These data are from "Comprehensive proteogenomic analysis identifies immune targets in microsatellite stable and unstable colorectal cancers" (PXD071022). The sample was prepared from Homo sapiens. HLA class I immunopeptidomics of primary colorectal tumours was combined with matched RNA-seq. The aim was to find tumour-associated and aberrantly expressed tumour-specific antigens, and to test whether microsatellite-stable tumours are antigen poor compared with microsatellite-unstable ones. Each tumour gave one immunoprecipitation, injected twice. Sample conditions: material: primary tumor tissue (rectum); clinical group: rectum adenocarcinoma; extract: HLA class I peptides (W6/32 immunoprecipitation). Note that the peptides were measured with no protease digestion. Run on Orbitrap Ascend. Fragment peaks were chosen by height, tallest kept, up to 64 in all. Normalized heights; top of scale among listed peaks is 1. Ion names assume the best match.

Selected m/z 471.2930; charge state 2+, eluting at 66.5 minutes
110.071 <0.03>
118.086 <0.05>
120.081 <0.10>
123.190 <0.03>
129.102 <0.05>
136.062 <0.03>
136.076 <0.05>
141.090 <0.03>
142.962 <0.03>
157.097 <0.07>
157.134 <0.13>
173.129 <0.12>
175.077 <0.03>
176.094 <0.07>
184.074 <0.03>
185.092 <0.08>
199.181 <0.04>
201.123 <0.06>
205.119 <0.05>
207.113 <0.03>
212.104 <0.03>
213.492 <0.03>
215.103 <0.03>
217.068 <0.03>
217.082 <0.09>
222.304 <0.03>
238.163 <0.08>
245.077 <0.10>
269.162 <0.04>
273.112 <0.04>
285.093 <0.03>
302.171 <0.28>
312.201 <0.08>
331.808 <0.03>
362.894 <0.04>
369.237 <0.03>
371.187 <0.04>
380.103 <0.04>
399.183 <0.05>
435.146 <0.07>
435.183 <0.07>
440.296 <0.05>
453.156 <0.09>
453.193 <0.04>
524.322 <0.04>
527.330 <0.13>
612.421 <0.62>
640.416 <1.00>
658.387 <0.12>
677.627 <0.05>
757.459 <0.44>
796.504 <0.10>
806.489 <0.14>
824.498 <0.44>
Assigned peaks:
y(1) 118.086
y(2) 205.119
y(3) 302.171
y(6) 658.387
y(7) 757.459
b(4) 440.296
b(5) 527.330
b(6) 640.416
b(7)++ 369.237
b(8) 824.498
b(6)-NH3++ 312.201
b(8)-H2O 806.489
a(2) 157.134
a(6) 612.421
a(8) 796.504
internal PS-CO 157.097
internal SL-CO 173.129
internal PS 185.092
internal SL 201.123
Plausible peptides:
* AIVRSLPSV: 99%
PTMs: none
Molecular formula: C42H76N12O12
Theoretical neutral mass: 940.5706 Da
Error: +0.9 ppm
Neutral mass: 940.571 Da